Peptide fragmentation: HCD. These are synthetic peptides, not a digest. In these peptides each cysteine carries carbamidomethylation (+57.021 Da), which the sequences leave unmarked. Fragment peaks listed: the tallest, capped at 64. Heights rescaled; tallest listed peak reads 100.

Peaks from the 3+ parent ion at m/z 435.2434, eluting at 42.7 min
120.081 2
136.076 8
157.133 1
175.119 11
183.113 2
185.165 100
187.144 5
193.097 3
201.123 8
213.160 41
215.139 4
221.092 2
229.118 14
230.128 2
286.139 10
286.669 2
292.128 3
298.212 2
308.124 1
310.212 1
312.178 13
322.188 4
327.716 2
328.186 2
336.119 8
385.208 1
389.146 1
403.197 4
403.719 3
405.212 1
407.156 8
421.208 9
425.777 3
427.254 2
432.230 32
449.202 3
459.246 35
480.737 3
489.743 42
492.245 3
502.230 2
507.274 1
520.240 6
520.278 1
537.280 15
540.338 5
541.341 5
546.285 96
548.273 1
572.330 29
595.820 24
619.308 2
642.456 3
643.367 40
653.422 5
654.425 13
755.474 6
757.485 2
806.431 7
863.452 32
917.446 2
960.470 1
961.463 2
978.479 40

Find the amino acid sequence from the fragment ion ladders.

The 3+ precursor at m/z 435.2434 corresponds to a neutral mass of 1302.708 Da.

Reading the y ions from the C-terminus, with water plus a proton (19.018) as the start:
y1 175.119: +156.101 = R
y2 312.178: +137.059 = H
y3 459.246: +147.068 = F
y4 572.330: +113.084 = L/I
y5 643.367: +71.037 = A
y6 806.431: +163.064 = Y
y7 863.452: +57.021 = G
y8 978.479: +115.027 = D
Delta (MH+ - last y): 325.24 = unidentified residues

Sequence with mass gaps: <gap 325.24>DGYALFHR. Read L as L or I.

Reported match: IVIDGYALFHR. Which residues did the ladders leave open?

325.24 = IVI (calculated 325.237)
Whole peptide: calculated 1302.708 Da, measured 1302.708.

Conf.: very strong, 99%
Ion assignments: 175.119 is y1 | 312.178 is y2 | 459.246 is y3 | 230.128 is y3(2+) | 572.330 is y4 | 286.669 is y4(2+) | 643.367 is y5 | 322.188 is y5(2+) | 806.431 is y6 | 403.719 is y6(2+) | 863.452 is y7 | 432.230 is y7(2+) | 978.479 is y8 | 489.743 is y8(2+) | 546.285 is y9(2+) | 595.820 is y10(2+) | 213.160 is b2 | 960.470 is y8-H2O | 480.737 is y8-H2O(2+) | 537.280 is y9-H2O(2+) | 185.165 is a2 | 193.097 is int. GY-CO | 201.123 is int. ID-CO | 221.092 is int. GY | 229.118 is int. ID | 286.139 is int. IDG | 292.128 is int. GYA | 328.186 is int. VID | 336.119 is int. DGY | 385.208 is int. VIDG | 405.212 is int. GYAL | 407.156 is int. DGYA | 449.202 is int. IDGY | 120.081 is immonium F | 136.076 is immonium Y